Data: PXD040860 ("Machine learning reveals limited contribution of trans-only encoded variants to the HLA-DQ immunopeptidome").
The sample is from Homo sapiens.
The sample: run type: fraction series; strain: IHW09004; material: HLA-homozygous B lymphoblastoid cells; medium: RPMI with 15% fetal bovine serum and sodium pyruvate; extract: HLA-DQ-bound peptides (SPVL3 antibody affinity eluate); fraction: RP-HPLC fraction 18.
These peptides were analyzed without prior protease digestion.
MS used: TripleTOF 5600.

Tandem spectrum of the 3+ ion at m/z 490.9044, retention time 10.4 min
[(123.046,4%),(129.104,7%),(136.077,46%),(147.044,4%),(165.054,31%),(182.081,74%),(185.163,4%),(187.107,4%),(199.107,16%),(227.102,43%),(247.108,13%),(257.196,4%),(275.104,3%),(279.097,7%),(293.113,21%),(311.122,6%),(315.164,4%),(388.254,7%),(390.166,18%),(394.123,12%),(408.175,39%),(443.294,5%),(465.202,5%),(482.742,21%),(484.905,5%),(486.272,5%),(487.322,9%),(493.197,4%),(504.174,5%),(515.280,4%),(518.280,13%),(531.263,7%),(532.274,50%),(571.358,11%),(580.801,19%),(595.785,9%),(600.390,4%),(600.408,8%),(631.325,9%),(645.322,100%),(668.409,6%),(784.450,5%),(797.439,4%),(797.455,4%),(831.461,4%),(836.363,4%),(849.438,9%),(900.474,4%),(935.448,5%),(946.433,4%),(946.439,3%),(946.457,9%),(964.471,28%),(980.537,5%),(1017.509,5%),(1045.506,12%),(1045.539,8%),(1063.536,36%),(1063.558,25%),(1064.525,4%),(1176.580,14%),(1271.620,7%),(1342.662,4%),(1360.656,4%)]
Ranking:
- KKSVQYDDVPEY	firm
Modifications: none | Calculated monoisotopic mass: 1469.7038 Da | Matched intensity: 70% | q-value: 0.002 | Protein's organism: Homo sapiens | Neutral mass: 1469.691 Da
Peak assignments: 129.104 -> b(2)++, 136.077 -> immonium Y, 182.081 -> y(1), 187.107 -> int SV, 199.107 -> int PE-CO, 227.102 -> int PE, 257.196 -> b(2), 279.097 -> int YD, 293.113 -> y(2)-H2O, 311.122 -> y(2), 315.164 -> int SVQ, 390.166 -> y(3)-H2O, 394.123 -> int YDD, 408.175 -> y(3), 443.294 -> b(4), 482.742 -> b(8)++, 484.905 -> precursor-H2O+++, 493.197 -> int YDDV, 532.274 -> b(9)++, 571.358 -> b(5), 580.801 -> b(10)++, 645.322 -> b(11)++, 849.438 -> b(7), 946.457 -> b(8)-H2O, 964.471 -> b(8), 1045.539 -> b(9)-H2O, 1063.536 -> b(9), 1064.525 -> b(9) 13C, 1271.620 -> b(11)-H2O